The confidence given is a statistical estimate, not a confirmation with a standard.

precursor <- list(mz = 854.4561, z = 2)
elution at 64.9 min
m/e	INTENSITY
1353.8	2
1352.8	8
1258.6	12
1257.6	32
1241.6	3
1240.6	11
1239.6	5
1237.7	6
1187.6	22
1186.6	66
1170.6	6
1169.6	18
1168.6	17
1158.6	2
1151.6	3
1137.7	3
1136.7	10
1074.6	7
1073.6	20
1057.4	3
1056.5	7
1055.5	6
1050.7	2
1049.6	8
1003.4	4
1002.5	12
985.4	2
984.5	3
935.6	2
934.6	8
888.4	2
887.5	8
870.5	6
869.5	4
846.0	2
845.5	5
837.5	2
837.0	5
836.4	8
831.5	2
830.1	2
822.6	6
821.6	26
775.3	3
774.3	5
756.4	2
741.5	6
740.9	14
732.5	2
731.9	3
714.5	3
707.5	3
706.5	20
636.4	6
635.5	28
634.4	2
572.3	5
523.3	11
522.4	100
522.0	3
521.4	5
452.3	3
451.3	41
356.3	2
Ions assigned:
451.3 → y1 +K[TMTpro]
522.4 → y2 +A
635.5 → y3 +I
706.5 → y4 +A
821.6 → y5 +D
934.6 → y6 +L
1049.6 → y7 +D
1136.7 → y8 +S
1237.7 → y9 +T
1352.8 → y10 +D
740.9 → y11^2 +Q
356.3 → b3 +NIQ
572.3 → b5 +DT
774.3 → b7 +SD
887.5 → b8 +L
1002.5 → b9 +D
1073.6 → b10 +A
1186.6 → b11 +I
1257.6 → b12 +A
756.4 → b7-H2O
869.5 → b8-H2O
870.5 → b8-NH3
984.5 → b9-H2O
1055.5 → b10-H2O
1056.5 → b10-NH3
1168.6 → b11-H2O
1169.6 → b11-NH3
1239.6 → b12-H2O
1240.6 → b12-NH3
845.5 → p-H2O^2
452.3 → y1 isotope
523.3 → y2 isotope
636.4 → y3 isotope
707.5 → y4 isotope
775.3 → b7 isotope
822.6 → y5 isotope
888.4 → b8 isotope
935.6 → y6 isotope
1003.4 → b9 isotope
1050.7 → y7 isotope
1057.4 → b10-NH3 isotope
1074.6 → b10 isotope
1137.7 → y8 isotope
1170.6 → b11-NH3 isotope
1187.6 → b11 isotope
1241.6 → b12-NH3 isotope
1258.6 → b12 isotope
1353.8 → y10 isotope
What it could be:
1. NIQDTSDLDAIAK[TMTpro] [firm]
Mods: a TMTpro tag on K13
Molecular formula: C66[13C]7H123N17[15N]2O27
Theoretical neutral mass: 1706.9011 Da
Intensity explained: 92%
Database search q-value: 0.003
Species: Homo sapiens
Observed mass: 1706.898 Da
Stretches of unproven order: N1-I2

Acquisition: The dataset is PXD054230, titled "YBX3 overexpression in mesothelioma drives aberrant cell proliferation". The sample is from Homo sapiens. The study examines changes in RNA-binding proteins in malignant pleural mesothelioma using orthogonal organic phase separation (OOPS). Interfaces (RNA-bound proteins) and inputs (total proteome) of three patient-derived mesothelioma cell lines and healthy primary control cells grown under standard conditions were TMT-multiplexed and analysed, with each deposited result covering all cell lines. Conditions of this sample: material: cultured cells; extract: OOPS interface (RNA-bound proteins); mixed conditions: mesothelioma patient-derived cell lines 7T, 8T, 13T and healthy primary control cells. Digestion was done with trypsin. Measured on Orbitrap Fusion Lumos (CID). Expect fragment mass errors of up to 0.5 m/z.